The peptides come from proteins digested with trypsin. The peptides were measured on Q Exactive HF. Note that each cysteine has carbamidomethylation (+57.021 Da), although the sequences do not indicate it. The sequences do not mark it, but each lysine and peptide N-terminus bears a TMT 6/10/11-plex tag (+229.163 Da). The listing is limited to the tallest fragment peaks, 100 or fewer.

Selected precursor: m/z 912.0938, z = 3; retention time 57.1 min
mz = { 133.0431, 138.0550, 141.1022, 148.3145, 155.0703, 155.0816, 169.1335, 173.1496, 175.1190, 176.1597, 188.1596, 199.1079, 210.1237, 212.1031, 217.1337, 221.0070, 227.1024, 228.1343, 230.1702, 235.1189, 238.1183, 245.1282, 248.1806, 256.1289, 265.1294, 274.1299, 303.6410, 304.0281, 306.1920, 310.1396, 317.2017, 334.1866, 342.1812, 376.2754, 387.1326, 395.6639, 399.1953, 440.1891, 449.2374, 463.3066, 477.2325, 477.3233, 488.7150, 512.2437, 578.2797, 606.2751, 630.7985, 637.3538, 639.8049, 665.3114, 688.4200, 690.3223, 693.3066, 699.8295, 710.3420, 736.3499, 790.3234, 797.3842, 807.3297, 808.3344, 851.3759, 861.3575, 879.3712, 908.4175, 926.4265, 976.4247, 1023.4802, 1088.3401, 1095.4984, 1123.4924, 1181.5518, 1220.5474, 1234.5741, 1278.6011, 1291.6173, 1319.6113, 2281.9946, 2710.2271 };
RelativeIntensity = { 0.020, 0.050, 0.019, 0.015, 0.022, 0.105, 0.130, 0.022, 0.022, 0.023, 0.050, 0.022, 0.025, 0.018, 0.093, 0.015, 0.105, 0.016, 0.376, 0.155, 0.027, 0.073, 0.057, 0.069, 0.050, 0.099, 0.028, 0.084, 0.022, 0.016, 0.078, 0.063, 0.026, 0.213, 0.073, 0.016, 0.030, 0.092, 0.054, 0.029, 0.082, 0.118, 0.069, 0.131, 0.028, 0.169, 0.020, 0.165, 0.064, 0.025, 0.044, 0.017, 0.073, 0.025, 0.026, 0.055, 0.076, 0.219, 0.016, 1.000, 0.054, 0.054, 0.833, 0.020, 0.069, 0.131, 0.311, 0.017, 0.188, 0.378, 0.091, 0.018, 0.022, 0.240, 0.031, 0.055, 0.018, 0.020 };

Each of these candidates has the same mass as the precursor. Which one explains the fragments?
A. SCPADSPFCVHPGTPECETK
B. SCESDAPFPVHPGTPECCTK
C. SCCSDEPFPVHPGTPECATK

The answer is SCESDAPFPVHPGTPECCTK, option B.

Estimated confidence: confident
What each peak is:
m/z 133.04: C(cam) immonium
m/z 155.08: int PG
m/z 199.11: int TP
m/z 217.13: int PF-CO
m/z 227.10: int PE
m/z 230.17: whole tag
m/z 235.12: int HP
m/z 238.12: int PGT-H2O
m/z 245.13: int PF
m/z 256.13: int PGT
m/z 317.20: b1
m/z 334.19: int PVH
m/z 342.18: int PFP
m/z 376.28: y1
m/z 387.13: int PEC
m/z 399.20: y4²⁺
m/z 449.24: a2
m/z 477.23: b2
m/z 477.32: y2
m/z 512.24: y6²⁺
m/z 578.28: a3
m/z 606.28: b3
m/z 630.80: y9-H2O²⁺
m/z 637.35: y3
m/z 639.80: y9²⁺
m/z 665.31: a4
m/z 693.31: b4
m/z 710.34: y17³⁺
m/z 790.32: b5-H2O
m/z 797.38: y4
m/z 808.33: b5
m/z 851.38: a6
m/z 861.36: b6-H2O
m/z 879.37: b6
m/z 908.42: y5-H2O
m/z 926.43: y5
m/z 976.42: b7
m/z 1023.48: y6
m/z 1095.50: a8
m/z 1123.49: b8
m/z 1181.55: y8
m/z 1220.55: b9
m/z 1278.60: y9
m/z 1291.62: a10
m/z 1319.61: b10